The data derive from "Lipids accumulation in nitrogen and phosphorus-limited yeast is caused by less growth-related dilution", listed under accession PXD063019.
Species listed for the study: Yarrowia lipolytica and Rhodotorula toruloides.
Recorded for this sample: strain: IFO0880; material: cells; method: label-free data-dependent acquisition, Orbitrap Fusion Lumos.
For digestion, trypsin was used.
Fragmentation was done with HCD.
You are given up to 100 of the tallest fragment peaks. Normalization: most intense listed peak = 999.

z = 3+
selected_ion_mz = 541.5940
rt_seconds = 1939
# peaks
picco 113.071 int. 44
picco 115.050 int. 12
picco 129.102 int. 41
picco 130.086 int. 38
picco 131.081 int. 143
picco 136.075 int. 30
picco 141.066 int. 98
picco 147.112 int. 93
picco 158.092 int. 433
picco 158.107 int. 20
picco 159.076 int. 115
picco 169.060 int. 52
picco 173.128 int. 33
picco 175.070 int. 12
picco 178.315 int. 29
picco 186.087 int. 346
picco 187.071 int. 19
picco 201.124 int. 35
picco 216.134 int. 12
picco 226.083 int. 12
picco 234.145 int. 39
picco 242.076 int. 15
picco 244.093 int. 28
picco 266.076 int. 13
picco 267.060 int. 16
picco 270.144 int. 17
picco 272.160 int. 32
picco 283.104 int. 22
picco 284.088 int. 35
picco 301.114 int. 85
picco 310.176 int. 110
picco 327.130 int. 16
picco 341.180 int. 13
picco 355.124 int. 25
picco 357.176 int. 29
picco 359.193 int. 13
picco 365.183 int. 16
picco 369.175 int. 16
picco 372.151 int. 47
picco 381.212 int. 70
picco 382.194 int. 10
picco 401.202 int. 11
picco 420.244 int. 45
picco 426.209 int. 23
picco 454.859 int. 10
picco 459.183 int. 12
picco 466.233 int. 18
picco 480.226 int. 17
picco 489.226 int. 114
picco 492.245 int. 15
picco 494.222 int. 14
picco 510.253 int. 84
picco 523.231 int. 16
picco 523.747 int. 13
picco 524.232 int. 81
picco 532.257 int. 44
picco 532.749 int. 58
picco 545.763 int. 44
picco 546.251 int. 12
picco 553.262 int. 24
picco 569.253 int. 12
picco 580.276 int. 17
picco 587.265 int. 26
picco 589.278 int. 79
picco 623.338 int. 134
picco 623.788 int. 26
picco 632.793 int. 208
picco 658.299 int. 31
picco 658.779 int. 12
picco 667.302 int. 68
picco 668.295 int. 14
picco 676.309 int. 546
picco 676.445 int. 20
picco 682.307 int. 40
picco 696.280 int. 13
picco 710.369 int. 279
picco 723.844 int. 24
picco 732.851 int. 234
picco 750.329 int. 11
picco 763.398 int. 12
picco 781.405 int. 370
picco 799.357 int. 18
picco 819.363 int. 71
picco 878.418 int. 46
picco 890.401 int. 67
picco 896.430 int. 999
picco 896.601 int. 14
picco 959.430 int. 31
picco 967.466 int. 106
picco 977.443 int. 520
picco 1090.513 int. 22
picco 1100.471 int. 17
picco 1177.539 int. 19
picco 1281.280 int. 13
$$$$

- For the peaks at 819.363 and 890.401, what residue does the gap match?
  The separation is 71.038, consistent with alanine (A) at residue mass 71.037.

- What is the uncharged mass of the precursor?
  It is 1621.760 Da, since (m/z − 1.00728) × 3 gives that value.

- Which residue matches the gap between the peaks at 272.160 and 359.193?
  Peak-to-peak difference 87.033; matches serine (S), residue mass 87.032.

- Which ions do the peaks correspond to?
  * 147.112 = y1 +K
* 234.145 = y2 +S
* 365.183 = y3 +M
* 466.233 = y4 +T
* 553.262 = y5 +S
* 682.307 = y6 +E
* 819.363 = y7 +H
* 890.401 = y8 +A
* 977.443 = y9 +S
* 489.226 = y9++
* 1090.513 = y10 +I
* 545.763 = y10++
* 1177.539 = y11 +S
* 589.278 = y11++
* 632.793 = y12++ +S
* 676.309 = y13++ +S
* 732.851 = y14++ +I
* 159.076 = b2 +SA
* 272.160 = b3 +I
* 359.193 = b4 +S
* 129.102 = y1-H2O
* 130.086 = y1-NH3
* 216.134 = y2-H2O
* 959.430 = y9-H2O
* 580.276 = y11-H2O++
* 623.788 = y12-H2O++
* 667.302 = y13-H2O++
* 723.844 = y14-H2O++
* 141.066 = b2-H2O
* 341.180 = b4-H2O
* 131.081 = a2

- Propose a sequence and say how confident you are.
  1. SAISSSISAHESTMSK - confident, 99%
Looks chimeric with: NADASLEAYK (2+, m/z 541.26): b2 186.087, b3 301.114, y2 310.176, b4 372.151, y3 381.212, b5 459.183, y4 510.253, y5 623.338, y6 710.369, y7 781.405, y8 896.430, y9 967.466